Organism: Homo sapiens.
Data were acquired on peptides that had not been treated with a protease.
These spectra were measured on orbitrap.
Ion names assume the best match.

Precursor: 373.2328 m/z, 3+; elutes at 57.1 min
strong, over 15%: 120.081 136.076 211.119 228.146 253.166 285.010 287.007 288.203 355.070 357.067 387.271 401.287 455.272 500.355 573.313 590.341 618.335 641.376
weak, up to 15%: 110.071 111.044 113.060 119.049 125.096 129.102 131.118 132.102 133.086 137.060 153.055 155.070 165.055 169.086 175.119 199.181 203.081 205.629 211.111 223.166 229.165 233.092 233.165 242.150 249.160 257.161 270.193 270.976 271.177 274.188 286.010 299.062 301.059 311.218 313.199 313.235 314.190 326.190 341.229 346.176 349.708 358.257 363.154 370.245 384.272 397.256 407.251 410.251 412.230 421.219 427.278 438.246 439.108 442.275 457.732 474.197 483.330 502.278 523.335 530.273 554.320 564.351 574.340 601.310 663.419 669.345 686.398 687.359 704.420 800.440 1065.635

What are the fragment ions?
mz,ion
274.188,y2 +RV
387.271,y3 +L
500.355,y4 +L
663.419,y5 +Y
228.146,b2 +AR
341.229,b3 +L
455.272,b4 +N
618.335,b5 +Y
257.161,y2-NH3
370.245,y3-NH3
483.330,y4-NH3
211.119,b2-NH3
438.246,b4-NH3
601.310,b5-NH3
313.235,a3
427.278,a4
590.341,a5
136.076,imm Y

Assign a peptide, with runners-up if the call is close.
#1 ARLNYLLRV: almost certain, 99%

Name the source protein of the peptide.
Glycogen [starch] synthase, muscle (GYS1, P13807), residues 347 to 355.

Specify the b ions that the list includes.
b2, b3, b4 and b5.

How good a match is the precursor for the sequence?
The calculated m/z is 373.2329, so the error is -0.2 ppm.

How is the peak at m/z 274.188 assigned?
The peak at m/z 274.188 belongs to y2, i.e. the last 2 residues (RV), charge 1+.